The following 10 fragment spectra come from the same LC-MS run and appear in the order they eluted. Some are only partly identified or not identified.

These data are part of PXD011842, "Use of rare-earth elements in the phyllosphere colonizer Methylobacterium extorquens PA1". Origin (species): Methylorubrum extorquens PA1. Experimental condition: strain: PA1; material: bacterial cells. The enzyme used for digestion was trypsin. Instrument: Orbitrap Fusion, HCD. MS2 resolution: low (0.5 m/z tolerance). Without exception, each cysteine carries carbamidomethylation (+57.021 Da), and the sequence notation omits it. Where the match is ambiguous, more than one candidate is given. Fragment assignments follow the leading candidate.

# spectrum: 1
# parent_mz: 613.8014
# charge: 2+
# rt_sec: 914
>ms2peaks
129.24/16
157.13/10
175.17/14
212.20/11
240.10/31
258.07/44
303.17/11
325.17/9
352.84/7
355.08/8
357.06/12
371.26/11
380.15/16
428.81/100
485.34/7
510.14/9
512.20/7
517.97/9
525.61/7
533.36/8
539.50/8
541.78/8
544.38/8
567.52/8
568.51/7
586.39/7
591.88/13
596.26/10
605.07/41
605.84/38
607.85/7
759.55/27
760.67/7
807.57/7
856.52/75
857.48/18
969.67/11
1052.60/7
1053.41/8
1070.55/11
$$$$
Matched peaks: 605.07: prec-H2O 2+, 129.24: a1, 175.17: y1, 1070.55: y9, 157.13: y1-H2O, 1053.41: y9-NH3
Putative peptide: RQYSSAEMVR
P(correct): 0.65
Lower-ranked matches: RTMQTFEASR - 0.05

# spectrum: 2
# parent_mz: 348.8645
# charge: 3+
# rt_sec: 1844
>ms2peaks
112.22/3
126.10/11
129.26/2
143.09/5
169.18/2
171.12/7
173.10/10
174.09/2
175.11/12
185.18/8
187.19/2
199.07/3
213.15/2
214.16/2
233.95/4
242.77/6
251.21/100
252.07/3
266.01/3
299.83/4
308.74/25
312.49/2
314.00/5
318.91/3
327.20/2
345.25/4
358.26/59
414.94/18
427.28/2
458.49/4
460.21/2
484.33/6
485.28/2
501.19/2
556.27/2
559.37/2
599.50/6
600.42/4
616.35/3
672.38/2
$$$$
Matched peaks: 251.21: y4 2+, 358.26: y6 2+, 308.74: y5 2+, 414.94: y7 2+, 175.11: y1, 458.49: y8 2+, 199.07: b2-H2O, 616.35: y5
Putative peptide: ESLVDGIRR
P(correct): 0.99
Lower-ranked matches: none close
Mods: none
Chemical formula: C43H77N15O15
Backbone bonds with an ion: 6 of 8
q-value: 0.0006
Order not fixed by the main ion series: G6-R8

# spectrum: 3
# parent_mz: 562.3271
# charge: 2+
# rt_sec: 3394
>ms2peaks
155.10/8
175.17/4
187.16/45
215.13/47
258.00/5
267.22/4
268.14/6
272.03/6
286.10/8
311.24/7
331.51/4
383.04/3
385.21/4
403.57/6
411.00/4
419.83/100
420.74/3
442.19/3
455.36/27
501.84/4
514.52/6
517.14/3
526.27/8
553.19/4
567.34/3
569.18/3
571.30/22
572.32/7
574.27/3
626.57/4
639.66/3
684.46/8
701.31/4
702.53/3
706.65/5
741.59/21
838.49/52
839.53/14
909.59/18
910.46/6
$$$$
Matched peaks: 419.83: y8 2+, 838.49: y8, 215.13: b2, 187.16: a2, 455.36: y9 2+, 571.30: y5, 741.59: y7, 909.59: y9, 839.53: y8 13C, 684.46: y6, 286.10: b3, 572.32: y5 13C, 272.03: y2, 268.14: b3-H2O, 910.46: y9 13C, 385.21: y3, 175.17: y1
Putative peptide: TLAPGLGEIPR
P(correct): 0.99
Lower-ranked matches: none close
Mods: none
Chemical formula: C50H86N14O15
Backbone bonds with an ion: 8 of 10
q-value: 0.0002
Order not fixed by the main ion series: T1-L2, G7-E8

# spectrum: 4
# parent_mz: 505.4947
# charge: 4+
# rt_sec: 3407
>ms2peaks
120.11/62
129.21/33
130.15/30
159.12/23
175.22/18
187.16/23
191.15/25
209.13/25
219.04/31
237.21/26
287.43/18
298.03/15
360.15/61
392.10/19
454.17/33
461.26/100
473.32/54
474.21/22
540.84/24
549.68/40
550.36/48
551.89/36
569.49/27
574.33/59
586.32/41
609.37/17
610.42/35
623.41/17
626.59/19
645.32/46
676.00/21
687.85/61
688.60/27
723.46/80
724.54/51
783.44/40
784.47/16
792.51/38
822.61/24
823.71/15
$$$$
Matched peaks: 461.26: y4, 723.46: b13 2+, 120.11: F immonium, 687.85: b12 2+, 574.33: y5, 645.32: y6, 549.68: b10 2+, 569.49: y10 2+, 237.21: b2, 209.13: a2, 540.84: b10-H2O 2+, 159.12: W immonium, 623.41: b11 2+
Putative peptide: HVSDDATRESFEAIWGAK
P(correct): 0.90
Lower-ranked matches: none close
Mods: none
Chemical formula: C88H131N25O30
Backbone bonds with an ion: 7 of 17
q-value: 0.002
Order not fixed by the main ion series: H1-V2, S3-R8, E9-S10, W15-K18

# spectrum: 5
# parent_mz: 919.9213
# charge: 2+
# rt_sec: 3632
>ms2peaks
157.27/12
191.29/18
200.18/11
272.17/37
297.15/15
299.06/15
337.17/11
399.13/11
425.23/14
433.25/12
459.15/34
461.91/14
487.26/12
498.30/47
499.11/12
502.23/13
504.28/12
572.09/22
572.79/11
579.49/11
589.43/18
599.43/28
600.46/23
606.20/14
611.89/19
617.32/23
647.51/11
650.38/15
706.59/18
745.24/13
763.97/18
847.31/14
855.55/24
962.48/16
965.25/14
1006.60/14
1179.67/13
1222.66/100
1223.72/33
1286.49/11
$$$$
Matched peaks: 1222.66: y10, 498.30: y4, 272.17: y2, 1223.72: y10 13C, 599.43: b7-H2O, 617.32: b7, 611.89: y10 2+, 191.29: a2, 589.43: a7, 962.48: y8, 847.31: y7, 499.11: y4 13C, 504.28: b6, 487.26: b6-NH3
Putative peptide: AFGGGNLPYDEGYPEPR
P(correct): 0.90
Lower-ranked matches: none close
Mods: none
Chemical formula: C83H115N21O27
Backbone bonds with an ion: 6 of 16
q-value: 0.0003
Order not fixed by the main ion series: A1-N6, P8-Y9, E11-Y13, P14-E15, P16-R17

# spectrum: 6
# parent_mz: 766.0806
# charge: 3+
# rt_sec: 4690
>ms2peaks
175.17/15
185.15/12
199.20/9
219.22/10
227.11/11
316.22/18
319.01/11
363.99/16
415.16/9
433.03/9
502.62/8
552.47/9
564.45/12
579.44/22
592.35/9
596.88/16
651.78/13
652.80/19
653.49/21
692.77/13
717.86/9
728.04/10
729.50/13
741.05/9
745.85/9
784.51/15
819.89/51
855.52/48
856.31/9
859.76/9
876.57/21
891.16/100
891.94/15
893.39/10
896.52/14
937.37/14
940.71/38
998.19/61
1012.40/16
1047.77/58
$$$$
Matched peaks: 891.16: y19 2+, 998.19: y21 2+, 1047.77: y22 2+, 819.89: y17 2+, 855.52: y18 2+, 940.71: y20 2+, 175.17: y1, 784.51: y16 2+ or y8-H2O, 692.77: y14 2+ or y22-H2O 3+, 729.50: b8, 185.15: b2-H2O, 728.04: y15 2+, 592.35: y12 2+
Putative peptide: TTVDVAAALAEAGARPLVATEGGR
P(correct): 0.90
Lower-ranked matches: none close
Mods: none
Chemical formula: C97H166N30O34
Backbone bonds with an ion: 10 of 23
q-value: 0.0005
Order not fixed by the main ion series: A10-A12, G13-G23

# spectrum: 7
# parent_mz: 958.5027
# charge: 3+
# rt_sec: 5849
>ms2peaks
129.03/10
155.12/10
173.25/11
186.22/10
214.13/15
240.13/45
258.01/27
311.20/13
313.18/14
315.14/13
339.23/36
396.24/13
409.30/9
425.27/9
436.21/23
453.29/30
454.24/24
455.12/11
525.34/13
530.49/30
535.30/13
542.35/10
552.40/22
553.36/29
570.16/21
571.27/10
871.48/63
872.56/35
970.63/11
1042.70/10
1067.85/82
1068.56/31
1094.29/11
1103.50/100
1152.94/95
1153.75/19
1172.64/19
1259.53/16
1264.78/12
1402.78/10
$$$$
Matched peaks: 1103.50: y20 2+, 1152.94: y21 2+, 1067.85: y19 2+, 871.48: y7, 240.13: b3-H2O, 339.23: b4-H2O, 872.56: y7 13C, 530.49: y4, 453.29: b5-H2O, 553.36: b6-NH3, 258.01: b3, 436.21: y7 2+, 552.40: b6-H2O, 570.16: b6, 1172.64: y10, 1259.53: y23 2+, 1094.29: y20-H2O 2+, 970.63: y8, 129.03: a2 or y1-H2O, 571.27: b6 13C, 542.35: a6, 1402.78: y12
Putative peptide: GVTVNVVAPGYIATEMVMAVPEDIRNK
P(correct): 0.90
Lower-ranked matches: none close
Mods: none
Chemical formula: C126H209N33O39S2
Backbone bonds with an ion: 10 of 26
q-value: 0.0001
Order not fixed by the main ion series: G1-T3, N5-V6, P9-E15, M16-V17, M18-A19, P21-D23, I24-K27

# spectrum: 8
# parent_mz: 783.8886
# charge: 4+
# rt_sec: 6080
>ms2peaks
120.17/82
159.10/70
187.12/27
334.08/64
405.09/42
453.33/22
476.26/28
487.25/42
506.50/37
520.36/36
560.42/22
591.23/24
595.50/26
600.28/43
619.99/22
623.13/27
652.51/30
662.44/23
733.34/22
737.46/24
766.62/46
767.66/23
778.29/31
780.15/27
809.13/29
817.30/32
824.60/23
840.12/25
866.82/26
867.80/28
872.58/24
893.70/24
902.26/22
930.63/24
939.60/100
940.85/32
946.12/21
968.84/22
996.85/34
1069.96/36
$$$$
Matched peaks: 939.60: y20 2+, 120.17: F immonium, 159.10: W immonium, 334.08: b3, 1069.96: y22 2+, 520.36: b4, 652.51: y7, 187.12: b2, 930.63: y20-H2O 2+, 591.23: b5, 662.44: b6, 824.60: y25 3+
Putative peptide: ADFWAAFDAFIPGHLVHSAVGEAAPHATVAG
P(correct): 0.90
Lower-ranked matches: none close
Mods: none
Chemical formula: C146H206N38O40
Backbone bonds with an ion: 8 of 30
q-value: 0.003
Order not fixed by the main ion series: A1-D2, F7-A9, F10-I11, P12-A24, P25-G31

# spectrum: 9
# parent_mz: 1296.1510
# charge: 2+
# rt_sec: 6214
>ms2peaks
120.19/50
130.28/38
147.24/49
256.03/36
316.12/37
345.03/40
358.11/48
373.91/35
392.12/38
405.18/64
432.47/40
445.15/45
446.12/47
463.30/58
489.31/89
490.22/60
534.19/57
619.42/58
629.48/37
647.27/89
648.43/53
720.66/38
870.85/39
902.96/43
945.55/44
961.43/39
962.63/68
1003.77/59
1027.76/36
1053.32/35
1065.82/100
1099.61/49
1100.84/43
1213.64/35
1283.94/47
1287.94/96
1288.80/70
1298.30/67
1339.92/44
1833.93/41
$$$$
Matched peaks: 489.31: y5, 647.27: b6, 463.30: b4, 534.19: b5, 120.19: F immonium, 147.24: y1, 445.15: b4-H2O, 1339.92: y12, 432.47: y4, 345.03: y3, 961.43: y9, 392.12: b3, 629.48: b6-H2O
Putative peptide: EDFAALLEESFLQHEITEGSVVK
P(correct): 0.90
Lower-ranked matches: none close
Mods: none
Chemical formula: C116H179N27O40
Backbone bonds with an ion: 10 of 22
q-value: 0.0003
Order not fixed by the main ion series: E1-F3, L7-F11, L12-H14, E15-E18

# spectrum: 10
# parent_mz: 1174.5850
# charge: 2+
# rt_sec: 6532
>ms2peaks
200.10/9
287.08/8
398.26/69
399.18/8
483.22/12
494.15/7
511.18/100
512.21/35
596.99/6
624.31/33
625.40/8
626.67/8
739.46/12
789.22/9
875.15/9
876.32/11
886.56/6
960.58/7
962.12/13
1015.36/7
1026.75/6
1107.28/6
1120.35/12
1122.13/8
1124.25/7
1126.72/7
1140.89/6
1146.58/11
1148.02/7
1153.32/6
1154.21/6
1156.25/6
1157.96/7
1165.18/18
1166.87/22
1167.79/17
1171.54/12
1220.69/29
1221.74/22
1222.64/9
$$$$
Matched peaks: 511.18: b5, 398.26: b4, 512.21: b5 13C, 624.31: b6, 1220.69: y11, 1221.74: y11 13C, 483.22: a5, 739.46: b7, 399.18: b4 13C, 625.40: b6 13C, 960.58: y9, 494.15: b5-NH3, 886.56: b8
Putative peptide: (-17.03)-QSAQLLDFEIPYSVDQIEAAK
P(correct): 0.90
Lower-ranked matches: none close
Mods: cyclisation to pyroglutamate on the N-terminus
Chemical formula: C106H162N24O36
Backbone bonds with an ion: 7 of 20
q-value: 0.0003
Order not fixed by the main ion series: Q1-Q4, E9-I10, P11-Y12, S13-K21